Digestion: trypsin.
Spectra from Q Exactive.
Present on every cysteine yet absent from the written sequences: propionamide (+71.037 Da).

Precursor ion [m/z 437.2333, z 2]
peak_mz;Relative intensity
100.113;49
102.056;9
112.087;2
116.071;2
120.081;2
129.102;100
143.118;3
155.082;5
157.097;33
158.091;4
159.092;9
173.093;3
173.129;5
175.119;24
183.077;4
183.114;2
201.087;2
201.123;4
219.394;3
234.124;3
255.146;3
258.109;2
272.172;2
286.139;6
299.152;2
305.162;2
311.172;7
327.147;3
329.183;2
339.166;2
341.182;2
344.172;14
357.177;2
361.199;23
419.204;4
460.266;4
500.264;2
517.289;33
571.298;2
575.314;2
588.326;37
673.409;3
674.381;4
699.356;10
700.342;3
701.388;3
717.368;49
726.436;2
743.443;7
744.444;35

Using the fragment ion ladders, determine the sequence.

Charge 2+ and m/z 437.2333 put the neutral mass of the precursor at 872.452 Da.

y ions: C-terminus first, starting mass water plus a proton (19.018):
y1 175.119: +156.101 = R
y2 361.199: +186.080 = W
y3 460.266: +99.067 = V
y4 517.289: +57.023 = G
y5 588.326: +71.037 = A
y6 717.368: +129.042 = E
Remaining mass between the last y ion and MH+: 156.09 = a gap that may be R, or G + V (this step gives no order)

Reading the b ions from the N-terminus, with a proton (1.007) as the start:
b ion 157.097: +156.090 = a gap that may be R, or G + V (this step gives no order)
b ion 286.139: +129.042 = E
b ion 357.177: +71.038 = A

These singly charged ions give only part of the sequence: [gap 156.090]EAGVWR.

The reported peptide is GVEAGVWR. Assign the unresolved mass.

156.090 = GV (calculated 156.090)
Calculated mass 872.450 Da; observed 872.452 Da.

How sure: 0.99
Peak assignments: 129.10 a2 | 717.37 y6 | 588.33 y5 | 517.29 y4 | 157.10 b2 | 175.12 y1 | 361.20 y2 | 344.17 y2-NH3 | 159.09 imm W | 102.06 imm E | 286.14 b3 | 183.08 int. EA-H2O | 460.27 y3 | 158.09 y1-NH3 | 700.34 y6-NH3 | 173.09 int. EA-CO | 258.11 int. EAG | 112.09 imm R-NH3 | 500.26 y4-NH3 | 357.18 b4 | 339.17 b4-H2O | 201.09 int. EA | 329.18 a4 | 571.30 y5-NH3